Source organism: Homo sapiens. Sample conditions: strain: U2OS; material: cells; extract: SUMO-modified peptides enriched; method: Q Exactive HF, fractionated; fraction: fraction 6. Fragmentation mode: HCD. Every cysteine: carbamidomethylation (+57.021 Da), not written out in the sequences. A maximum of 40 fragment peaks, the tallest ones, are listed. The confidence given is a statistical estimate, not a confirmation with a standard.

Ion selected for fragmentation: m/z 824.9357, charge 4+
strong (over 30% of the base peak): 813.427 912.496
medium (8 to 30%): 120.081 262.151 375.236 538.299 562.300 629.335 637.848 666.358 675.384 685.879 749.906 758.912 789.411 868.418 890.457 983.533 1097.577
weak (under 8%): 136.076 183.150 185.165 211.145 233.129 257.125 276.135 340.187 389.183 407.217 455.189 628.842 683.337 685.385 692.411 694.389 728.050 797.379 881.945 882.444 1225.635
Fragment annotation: y2+ 262.151 | y3+ 375.236 | y4+ 538.299 | y5+ 666.358 | y6+ 813.427 | y6++ 407.217 | y7+ 912.496 | y8+ 983.533 | y9+ 1097.577 | y10+ 1225.635 | y15++ 890.457 | b5+ 629.335 | y15-NH3++ 881.945 | PI-CO internal 183.150 | PI internal 211.145 | FQ internal 276.135 | LEP internal 340.187 | REYI internal 562.300 | PIETNQ internal 683.337 | imm F 120.081 | imm Y 136.076 | y15-NH3++ 13C 882.444
Best candidate: (+43.01)-SVDKREYIIKLEPIETNQNAVFQYISR, highly likely, 90%
Theoretical neutral mass: 3295.7201 Da
Error: -1.9 ppm
Share of listed intensity explained: 66%
Backbone bonds with an ion: 11 of 26
Protein's organism: Homo sapiens
Observed mass: 3295.714 Da
Order not shown by the fragments: S1-R5, E6-E12, P13-N17, S26-R27